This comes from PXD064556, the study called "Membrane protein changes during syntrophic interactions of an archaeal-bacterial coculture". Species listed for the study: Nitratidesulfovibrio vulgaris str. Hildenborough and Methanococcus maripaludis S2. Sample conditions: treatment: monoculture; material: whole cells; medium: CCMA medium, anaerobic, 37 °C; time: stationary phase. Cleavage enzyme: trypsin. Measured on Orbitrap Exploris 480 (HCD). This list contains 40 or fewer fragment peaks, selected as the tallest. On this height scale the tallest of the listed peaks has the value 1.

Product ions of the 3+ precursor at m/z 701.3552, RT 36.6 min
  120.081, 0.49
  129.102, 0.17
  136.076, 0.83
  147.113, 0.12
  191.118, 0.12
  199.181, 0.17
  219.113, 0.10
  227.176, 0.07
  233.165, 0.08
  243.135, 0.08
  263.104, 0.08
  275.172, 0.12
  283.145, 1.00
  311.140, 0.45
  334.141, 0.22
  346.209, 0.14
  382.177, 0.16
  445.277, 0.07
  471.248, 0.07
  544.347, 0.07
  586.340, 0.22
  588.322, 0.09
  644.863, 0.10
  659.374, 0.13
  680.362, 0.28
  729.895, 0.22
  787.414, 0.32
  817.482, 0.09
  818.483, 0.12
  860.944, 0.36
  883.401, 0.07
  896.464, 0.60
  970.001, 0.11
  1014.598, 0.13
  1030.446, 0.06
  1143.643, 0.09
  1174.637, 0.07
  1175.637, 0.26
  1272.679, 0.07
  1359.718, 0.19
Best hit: YFAFDVSEENLKDVVAGAK, probability 99%
Modifications: none
Calculated mass: 2101.0368 Da
Explained intensity: 81%
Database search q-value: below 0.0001
Source protein: Shikimate dehydrogenase (NADP(+)) (aroE, Q6LYQ2)
Protein positions: 38-56
Protein's organism: Methanococcus maripaludis
Neutral mass: 2101.044 Da
Assigned peaks:
  120.081, 0.49 = immonium F
  129.102, 0.17 = y(1)-H2O
  136.076, 0.83 = immonium Y
  147.113, 0.12 = y(1)
  191.118, 0.12 = internal-FA-CO
  199.181, 0.17 = n/a
  219.113, 0.10 = internal-FA
  227.176, 0.07 = n/a
  233.165, 0.08 = n/a
  243.135, 0.08 = n/a
  263.104, 0.08 = internal-FD
  275.172, 0.12 = y(3)
  283.145, 1.00 = a(2)
  311.140, 0.45 = b(2)
  334.141, 0.22 = internal-AFD
  346.209, 0.14 = y(4)
  382.177, 0.16 = b(3)
  445.277, 0.07 = y(5)
  471.248, 0.07 = n/a
  544.347, 0.07 = y(6)
  586.340, 0.22 = n/a
  588.322, 0.09 = n/a
  644.863, 0.10 = n/a
  659.374, 0.13 = y(7)
  680.362, 0.28 = y(13)²⁺
  729.895, 0.22 = y(14)²⁺
  787.414, 0.32 = y(15)²⁺
  817.482, 0.09 = n/a
  818.483, 0.12 = n/a
  860.944, 0.36 = y(16)²⁺
  883.401, 0.07 = n/a
  896.464, 0.60 = y(17)²⁺
  970.001, 0.11 = y(18)²⁺
  1014.598, 0.13 = y(10)
  1030.446, 0.06 = n/a
  1143.643, 0.09 = y(11)
  1174.637, 0.07 = n/a
  1175.637, 0.26 = n/a
  1272.679, 0.07 = y(12)
  1359.718, 0.19 = y(13)